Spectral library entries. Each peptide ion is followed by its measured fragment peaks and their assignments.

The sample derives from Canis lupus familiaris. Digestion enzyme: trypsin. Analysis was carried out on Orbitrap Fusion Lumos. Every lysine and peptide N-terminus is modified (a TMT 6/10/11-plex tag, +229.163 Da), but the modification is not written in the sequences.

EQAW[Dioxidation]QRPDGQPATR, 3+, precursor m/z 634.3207
101.1853 | 10
104.2158 | 10
105.0262 | 11
111.7583 | 11
117.7638 | 11
123.3099 | 11
138.3574 | 12
165.9326 | 15
174.0546 | 17
175.1189 | 52 y1
180.9213 | 15
185.1099 | 14
191.3340 | 14
200.6019 | 15
230.1698 | 48 tag ion
248.1805 | 22
259.1404 | 24 y2-NH3
289.8891 | 17
345.9953 | 17
444.2565 | 41 y4
487.2728 | 31 b2
558.3071 | 22 b3
570.3204 | 18
575.3339 | 28
585.3625 | 21
602.3533 | 29
616.3303 | 21
619.6511 | 24
629.3370 | 100 y6
636.8119 | 67 b8^2
659.3502 | 18
660.1034 | 19
663.8154 | 36 y11-NH3^2
665.3223 | 31 b9^2
673.8371 | 30
695.8044 | 19
706.6570 | 20
715.3578 | 24
729.3531 | 66 b10^2
776.3798 | 21 b4
841.4180 | 89 y8
1415.0568 | 19
1742.8223 | 29
Conf.: 90%

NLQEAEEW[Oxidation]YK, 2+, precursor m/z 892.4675
113.4694 | 4
121.0543 | 4
121.7522 | 4
122.2662 | 3
124.7878 | 4
124.9786 | 3
154.5349 | 5
155.8506 | 4
157.6106 | 4
168.5609 | 5
173.1494 | 10
175.1185 | 8
176.1590 | 6
180.1942 | 4
186.1520 | 7
186.2846 | 5
230.1699 | 100 tag ion
239.2522 | 6
249.3363 | 6
283.8535 | 5
315.0170 | 6
316.2173 | 10 a1
336.5967 | 5
344.2125 | 53 b1
376.2755 | 47 y1
386.1310 | 6
429.3021 | 25 a2
457.2975 | 25 b2
539.3404 | 25 y2
557.3621 | 9 a3
585.3564 | 25 b3
686.4045 | 10 a4
714.3993 | 35 b4
723.4029 | 36 y3-H2O
741.4144 | 20 y3
785.4349 | 20 b5
870.4583 | 20 y4
886.4808 | 9 a6
914.4771 | 33 b6
999.5013 | 17 y5
1015.5267 | 9 a7
1043.5205 | 41 b7
1070.5325 | 23 y6
1142.8912 | 6
1199.5818 | 13 y7
1245.5973 | 15 b8
1327.6368 | 13 y8
1440.7216 | 9 y9
1456.8170 | 7
1611.7855 | 10
1626.8092 | 6
1627.7889 | 8
1765.9133 | 15
Conf.: 90%

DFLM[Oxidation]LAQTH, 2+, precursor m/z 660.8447
100.3779 | 4
101.0708 | 7 imm Q
102.0614 | 4
102.2633 | 4
102.6004 | 4
103.5113 | 5
105.8783 | 5
109.8730 | 4
110.0711 | 31 imm H
111.0897 | 4
113.9501 | 4
115.5185 | 4
116.4204 | 5
131.5591 | 5
135.8625 | 5
147.9756 | 100
155.0119 | 6
156.0764 | 71 y1
156.1488 | 6
175.1191 | 7
188.1596 | 9
190.3006 | 6
229.9124 | 6
230.1701 | 31 tag ion
237.6687 | 7
239.1133 | 16 y2-H2O
248.1807 | 12
256.1498 | 9
257.1242 | 29 y2
265.7661 | 7
327.8794 | 7
345.1970 | 14 b1
362.4818 | 8
368.1572 | 9 y3-NH3
376.2762 | 8
376.6958 | 12
464.2726 | 9 a2
492.2664 | 20 b2
577.3557 | 9 a3
605.3495 | 45 b3
628.8424 | 10 prec-CH4SO^2
664.2926 | 7
688.3874 | 52 b4-CH4SO
752.3859 | 41 b4
776.1977 | 8
801.4719 | 30 b5-CH4SO
865.4730 | 14 b5
872.5114 | 28 b6-CH4SO
889.5377 | 13
936.5045 | 13 b6
1000.5688 | 16 b7-CH4SO
1281.2819 | 8
Conf.: 99%

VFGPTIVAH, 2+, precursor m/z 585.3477
110.0710 | 25 imm H
120.0804 | 13 imm F
156.0764 | 100 y1
159.0914 | 27
175.1183 | 5
209.1027 | 14 y2-H2O
227.1038 | 3
227.1135 | 38 y2
230.1698 | 41 tag ion
248.1790 | 4
289.1330 | 5
294.1770 | 4
301.2438 | 9 a1
308.1748 | 6
315.2590 | 4
326.1813 | 7 y3
329.2385 | 26 b1
343.1898 | 3
343.2149 | 5
343.2540 | 8
352.1958 | 4
352.2210 | 4
357.2133 | 11
366.1943 | 5
366.2191 | 4
376.2758 | 22
401.7110 | 6
413.7543 | 6
457.3414 | 4
476.3071 | 20 b2
487.3061 | 4
489.3588 | 4
505.3188 | 17
513.3644 | 4
514.3622 | 30
531.2976 | 14
533.3286 | 26 b3
539.1561 | 4
557.4059 | 10
576.7941 | 4
598.3154 | 4
602.3340 | 12
619.3618 | 19 y6-H2O
630.3314 | 4
630.3836 | 4 b4
687.4042 | 12
703.3776 | 5
703.4368 | 11 a5
713.4188 | 32 b5-H2O
731.3753 | 16
731.4294 | 65 b5
749.4007 | 4
755.6432 | 4
766.4305 | 15
800.4884 | 6
802.4153 | 29
816.5181 | 33 a6
826.5035 | 17 b6-H2O
844.5130 | 65 b6
859.4448 | 3
915.5853 | 4 a7
943.5808 | 30 b7
988.4945 | 5
1014.6205 | 10 b8
Conf.: 99%